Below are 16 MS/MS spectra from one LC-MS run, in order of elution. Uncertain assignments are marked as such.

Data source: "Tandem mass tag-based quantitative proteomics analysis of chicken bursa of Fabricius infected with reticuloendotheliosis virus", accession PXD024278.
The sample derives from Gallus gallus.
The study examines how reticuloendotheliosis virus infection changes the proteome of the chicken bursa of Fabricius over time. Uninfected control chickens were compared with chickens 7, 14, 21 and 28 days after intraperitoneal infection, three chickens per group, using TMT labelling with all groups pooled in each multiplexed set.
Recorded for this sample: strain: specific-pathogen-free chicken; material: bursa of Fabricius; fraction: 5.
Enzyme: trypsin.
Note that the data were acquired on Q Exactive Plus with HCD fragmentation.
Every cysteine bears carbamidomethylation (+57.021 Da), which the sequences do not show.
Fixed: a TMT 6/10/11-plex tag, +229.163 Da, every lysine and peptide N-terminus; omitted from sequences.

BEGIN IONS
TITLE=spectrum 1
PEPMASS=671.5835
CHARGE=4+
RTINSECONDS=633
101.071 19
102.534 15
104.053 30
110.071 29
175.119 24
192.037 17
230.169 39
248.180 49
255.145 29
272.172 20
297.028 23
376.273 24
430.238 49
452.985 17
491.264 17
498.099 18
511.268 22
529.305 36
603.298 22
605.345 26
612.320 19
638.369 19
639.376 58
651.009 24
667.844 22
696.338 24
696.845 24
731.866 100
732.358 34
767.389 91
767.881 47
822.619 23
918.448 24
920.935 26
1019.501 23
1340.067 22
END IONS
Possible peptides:
#1 SSSPPAQHANQGAAMTSSSQVSAPR (near certain)
Modifications: only the fixed ones
Matched intensity: 56%
From protein: Rho GTPase-activating protein 17 (ARHGAP17, A0A8V0Z535)
Order not shown by the fragments: S1-S3, P4-H8, A9-Q11, S17-Q20, S22-A23
Matched peaks: b13++ = 731.866 | b14++ = 767.389 | y4 = 430.238 | intact tag = 230.169 | y5 = 529.305 | M immonium = 104.053 | y2-NH3 = 255.145 | H immonium = 110.071 | b12++ isotope = 696.845 | y9 = 918.448 | b12++ = 696.338 | y1 = 175.119 | y10 = 1019.501 | b8++ = 511.268 | b11++ = 667.844 | y2 = 272.172 | Q immonium = 101.071 | b3 = 491.264

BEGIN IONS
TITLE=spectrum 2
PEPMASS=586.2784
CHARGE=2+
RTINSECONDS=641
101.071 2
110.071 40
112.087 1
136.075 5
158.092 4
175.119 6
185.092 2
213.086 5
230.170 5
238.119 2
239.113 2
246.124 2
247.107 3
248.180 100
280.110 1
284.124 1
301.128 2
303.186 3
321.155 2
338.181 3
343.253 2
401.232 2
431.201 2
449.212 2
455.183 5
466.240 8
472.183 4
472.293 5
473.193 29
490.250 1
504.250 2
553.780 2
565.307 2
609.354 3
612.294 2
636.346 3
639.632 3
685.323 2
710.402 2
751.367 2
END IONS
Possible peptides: no reliable match

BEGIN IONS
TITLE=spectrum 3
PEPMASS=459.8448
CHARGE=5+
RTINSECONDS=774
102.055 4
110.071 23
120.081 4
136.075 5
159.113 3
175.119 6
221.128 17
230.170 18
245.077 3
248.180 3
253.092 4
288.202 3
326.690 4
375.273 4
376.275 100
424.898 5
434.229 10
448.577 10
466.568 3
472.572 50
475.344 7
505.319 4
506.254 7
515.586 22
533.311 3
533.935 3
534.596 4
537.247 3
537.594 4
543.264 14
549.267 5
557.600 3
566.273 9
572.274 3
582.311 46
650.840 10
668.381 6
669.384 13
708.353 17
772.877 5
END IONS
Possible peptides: unknown

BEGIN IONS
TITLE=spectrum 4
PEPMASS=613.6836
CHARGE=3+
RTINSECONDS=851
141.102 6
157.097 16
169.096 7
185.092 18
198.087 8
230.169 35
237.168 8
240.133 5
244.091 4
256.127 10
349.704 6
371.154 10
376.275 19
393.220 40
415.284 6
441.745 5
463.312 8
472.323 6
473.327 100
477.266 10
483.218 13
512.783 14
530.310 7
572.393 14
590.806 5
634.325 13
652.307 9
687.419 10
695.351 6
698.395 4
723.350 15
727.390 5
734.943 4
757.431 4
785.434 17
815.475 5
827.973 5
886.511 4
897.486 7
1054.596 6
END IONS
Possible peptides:
#1 FDNGKCSVPK (toss-up)
Matched peaks: y2 = 473.327 | intact tag = 230.169 | y1 = 376.275 | y3 = 572.393 | b7++ = 634.325 | y2++ = 237.168 | b6++ = 590.806

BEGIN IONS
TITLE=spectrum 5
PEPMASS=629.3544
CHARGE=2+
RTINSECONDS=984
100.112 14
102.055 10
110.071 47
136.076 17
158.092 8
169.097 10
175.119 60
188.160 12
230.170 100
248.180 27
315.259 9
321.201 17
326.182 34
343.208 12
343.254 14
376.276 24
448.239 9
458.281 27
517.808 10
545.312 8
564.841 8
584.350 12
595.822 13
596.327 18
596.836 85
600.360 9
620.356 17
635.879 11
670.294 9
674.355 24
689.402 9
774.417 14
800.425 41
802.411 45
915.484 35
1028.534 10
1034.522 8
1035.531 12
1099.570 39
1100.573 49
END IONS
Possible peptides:
#1 LDSEQLPAR (very likely)
Modifications: only the fixed ones
Matched intensity: 45%
Order not shown by the fragments: P7-A8
Matched peaks: intact tag = 230.170 | y1 = 175.119 | b5 = 802.411 | y7 = 800.425 | y3-NH3 = 326.182 | b2 = 458.281 | b4 = 674.355 | b1 = 343.254 | a5 = 774.417 | y5 = 584.350 | y3 = 343.208 | E immonium = 102.055 | a1 = 315.259 | b3 = 545.312 | y1-NH3 = 158.092

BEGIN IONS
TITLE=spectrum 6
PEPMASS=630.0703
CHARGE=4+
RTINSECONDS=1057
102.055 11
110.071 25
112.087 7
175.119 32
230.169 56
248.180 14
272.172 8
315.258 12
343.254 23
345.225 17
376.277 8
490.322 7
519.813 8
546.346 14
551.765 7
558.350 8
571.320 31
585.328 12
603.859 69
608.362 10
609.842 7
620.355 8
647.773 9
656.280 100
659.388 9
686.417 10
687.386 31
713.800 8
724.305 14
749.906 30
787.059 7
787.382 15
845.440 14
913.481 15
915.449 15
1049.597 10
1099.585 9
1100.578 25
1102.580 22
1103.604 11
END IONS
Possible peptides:
#1 IYKLDDPSCSRPECYR (very likely)
Modifications: only the fixed ones
Matched intensity: 52%
From protein: Eukaryotic translation initiation factor 2 subunit 3 (EIF2S3, Q5ZMS3)
Order not shown by the fragments: Y2-D5, P7-R11, P12-Y15
Matched peaks: y10++ = 656.280 | b6++ = 603.859 | intact tag = 230.169 | y1 = 175.119 | b8-NH3++ = 687.386 | b1 = 343.254 | y5 = 724.305 | b5++ = 546.346 | a1 = 315.258 | E immonium = 102.055 | y10-NH3++ = 647.773 | y11++ = 713.800 | R-NH3 immonium = 112.087
Looks chimeric with: LSGAEPELGR/2 at m/z 629.35, with y3 = 345.225 | y5 = 571.320 | b7 = 913.481 | y9 = 915.449

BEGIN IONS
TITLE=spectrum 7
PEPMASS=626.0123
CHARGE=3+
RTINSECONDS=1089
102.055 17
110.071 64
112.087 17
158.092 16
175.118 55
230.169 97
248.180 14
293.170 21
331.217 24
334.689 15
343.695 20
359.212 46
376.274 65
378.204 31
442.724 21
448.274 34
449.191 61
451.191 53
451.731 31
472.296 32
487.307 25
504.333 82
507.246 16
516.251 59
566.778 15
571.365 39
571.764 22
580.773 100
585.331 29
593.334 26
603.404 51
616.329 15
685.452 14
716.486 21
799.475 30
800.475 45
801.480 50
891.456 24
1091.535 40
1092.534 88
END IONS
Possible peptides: no confident match

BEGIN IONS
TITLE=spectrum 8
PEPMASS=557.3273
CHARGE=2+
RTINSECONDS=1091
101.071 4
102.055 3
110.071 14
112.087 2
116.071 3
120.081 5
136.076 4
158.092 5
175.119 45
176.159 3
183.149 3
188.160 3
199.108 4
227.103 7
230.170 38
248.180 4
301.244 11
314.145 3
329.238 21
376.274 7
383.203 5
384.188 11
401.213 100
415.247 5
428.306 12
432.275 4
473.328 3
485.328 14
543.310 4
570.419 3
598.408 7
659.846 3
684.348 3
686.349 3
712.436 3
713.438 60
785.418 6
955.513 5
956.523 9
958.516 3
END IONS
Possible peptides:
#1 VVGIDPER (very likely)
Modifications: only the fixed ones
Matched intensity: 79%
From protein: Ferroptosis suppressor protein 1 (AIFM2, A0A8V0ZEI0)
Order not shown by the fragments: P6-E7
Matched peaks: y3 = 401.213 | b5 = 713.438 | y1 = 175.119 | intact tag = 230.170 | b1 = 329.238 | b3 = 485.328 | b2 = 428.306 | a1 = 301.244 | y3-NH3 = 384.188 | b4 = 598.408 | int(PE) = 227.103 | y7 = 785.418 | y1-NH3 = 158.092 | y3-H2O = 383.203 | int(PE-CO) = 199.108 | y6 = 686.349 | a4 = 570.419 | E immonium = 102.055 | R-NH3 immonium = 112.087

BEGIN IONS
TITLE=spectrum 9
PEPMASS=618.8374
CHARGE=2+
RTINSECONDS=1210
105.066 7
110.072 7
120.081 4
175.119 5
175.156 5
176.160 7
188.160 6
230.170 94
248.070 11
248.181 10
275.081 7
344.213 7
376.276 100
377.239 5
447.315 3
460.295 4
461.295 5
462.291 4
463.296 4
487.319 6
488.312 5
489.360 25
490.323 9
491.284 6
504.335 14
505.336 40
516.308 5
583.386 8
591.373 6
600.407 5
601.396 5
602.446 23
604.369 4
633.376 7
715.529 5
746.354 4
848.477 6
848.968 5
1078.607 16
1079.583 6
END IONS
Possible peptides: no confident match

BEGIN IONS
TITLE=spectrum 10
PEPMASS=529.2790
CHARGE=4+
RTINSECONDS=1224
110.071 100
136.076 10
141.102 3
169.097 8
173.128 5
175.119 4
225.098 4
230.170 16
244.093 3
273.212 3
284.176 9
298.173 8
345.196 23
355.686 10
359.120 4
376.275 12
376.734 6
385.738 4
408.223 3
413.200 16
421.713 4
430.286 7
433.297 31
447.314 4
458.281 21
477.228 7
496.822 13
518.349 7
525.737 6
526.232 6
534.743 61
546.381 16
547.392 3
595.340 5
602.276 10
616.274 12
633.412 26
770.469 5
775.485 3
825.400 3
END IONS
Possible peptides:
#1 DLDLREFASQSCSK (likely)
Matched peaks: b1 = 345.196 | b2 = 458.281 | intact tag = 230.170 | y1 = 376.275 | y4++ = 355.686 | a2 = 430.286

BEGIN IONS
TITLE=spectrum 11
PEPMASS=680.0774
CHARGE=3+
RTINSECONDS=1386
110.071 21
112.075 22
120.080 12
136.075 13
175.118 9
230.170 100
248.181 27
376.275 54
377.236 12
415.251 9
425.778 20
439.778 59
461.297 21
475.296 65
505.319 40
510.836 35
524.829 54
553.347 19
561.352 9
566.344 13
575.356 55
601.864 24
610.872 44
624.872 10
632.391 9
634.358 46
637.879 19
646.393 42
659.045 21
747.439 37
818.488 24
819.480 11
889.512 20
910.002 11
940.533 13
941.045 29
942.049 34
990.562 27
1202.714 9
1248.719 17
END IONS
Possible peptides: unassigned

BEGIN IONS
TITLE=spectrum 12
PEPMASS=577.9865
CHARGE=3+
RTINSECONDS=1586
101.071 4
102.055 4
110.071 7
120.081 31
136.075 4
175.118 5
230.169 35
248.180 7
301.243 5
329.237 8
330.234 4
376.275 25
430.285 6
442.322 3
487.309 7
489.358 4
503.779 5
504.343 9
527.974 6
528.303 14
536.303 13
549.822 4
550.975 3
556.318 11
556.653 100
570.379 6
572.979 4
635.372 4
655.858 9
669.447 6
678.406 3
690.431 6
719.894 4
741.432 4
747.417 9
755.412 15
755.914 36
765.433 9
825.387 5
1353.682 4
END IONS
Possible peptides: unknown

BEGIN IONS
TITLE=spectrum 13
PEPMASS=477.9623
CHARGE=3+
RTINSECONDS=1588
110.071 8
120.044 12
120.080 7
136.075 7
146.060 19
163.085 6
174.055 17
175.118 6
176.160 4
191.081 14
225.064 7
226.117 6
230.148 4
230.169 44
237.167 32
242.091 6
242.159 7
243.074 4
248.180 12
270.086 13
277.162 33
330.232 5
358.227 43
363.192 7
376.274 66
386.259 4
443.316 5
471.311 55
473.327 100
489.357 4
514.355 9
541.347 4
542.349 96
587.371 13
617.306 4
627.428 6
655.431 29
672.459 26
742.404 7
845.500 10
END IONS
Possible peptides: no confident match

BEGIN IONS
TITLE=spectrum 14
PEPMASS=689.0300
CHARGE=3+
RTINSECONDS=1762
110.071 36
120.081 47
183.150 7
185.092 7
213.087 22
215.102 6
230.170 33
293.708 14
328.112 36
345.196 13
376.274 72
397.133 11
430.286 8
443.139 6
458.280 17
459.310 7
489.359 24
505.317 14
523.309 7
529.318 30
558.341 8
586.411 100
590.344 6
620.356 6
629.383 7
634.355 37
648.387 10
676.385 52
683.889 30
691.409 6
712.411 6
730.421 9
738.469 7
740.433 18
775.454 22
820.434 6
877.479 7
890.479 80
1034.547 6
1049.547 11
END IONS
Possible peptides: not identified

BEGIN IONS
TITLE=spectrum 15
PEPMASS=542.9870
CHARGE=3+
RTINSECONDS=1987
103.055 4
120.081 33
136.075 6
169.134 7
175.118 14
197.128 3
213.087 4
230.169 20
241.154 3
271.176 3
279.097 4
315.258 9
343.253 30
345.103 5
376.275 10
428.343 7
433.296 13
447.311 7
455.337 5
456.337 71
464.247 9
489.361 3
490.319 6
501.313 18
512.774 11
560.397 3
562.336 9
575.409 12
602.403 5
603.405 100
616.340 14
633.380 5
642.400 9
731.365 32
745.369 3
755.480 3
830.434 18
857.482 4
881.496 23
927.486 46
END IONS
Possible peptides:
#1 LLFPPVDDNVLR (near certain)
Modifications: only the fixed ones
Matched intensity: 78%
From protein: DNA topoisomerase 2-alpha (TOP2A, O42130)
Order not shown by the fragments: N9-L11
Matched peaks: b3 = 603.405 | b2 = 456.337 | y8 = 927.486 | F immonium = 120.081 | y6 = 731.365 | b1 = 343.253 | intact tag = 230.169 | y4 = 501.313 | y7 = 830.434 | y5 = 616.340 | y1 = 175.118 | a3 = 575.409 | y9++ = 512.774 | y8++ = 464.247 | a1 = 315.258 | a2 = 428.343 | int(PV-CO) = 169.134 | int(DDN) = 345.103 | y2-NH3 = 271.176 | int(PV) = 197.128

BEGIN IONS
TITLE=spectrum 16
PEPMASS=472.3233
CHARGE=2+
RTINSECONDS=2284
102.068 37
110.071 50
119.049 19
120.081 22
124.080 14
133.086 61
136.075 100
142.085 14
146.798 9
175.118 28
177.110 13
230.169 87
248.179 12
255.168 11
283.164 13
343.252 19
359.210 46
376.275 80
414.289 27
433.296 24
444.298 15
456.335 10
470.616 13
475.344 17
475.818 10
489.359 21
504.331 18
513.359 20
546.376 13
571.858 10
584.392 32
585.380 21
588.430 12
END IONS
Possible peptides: none found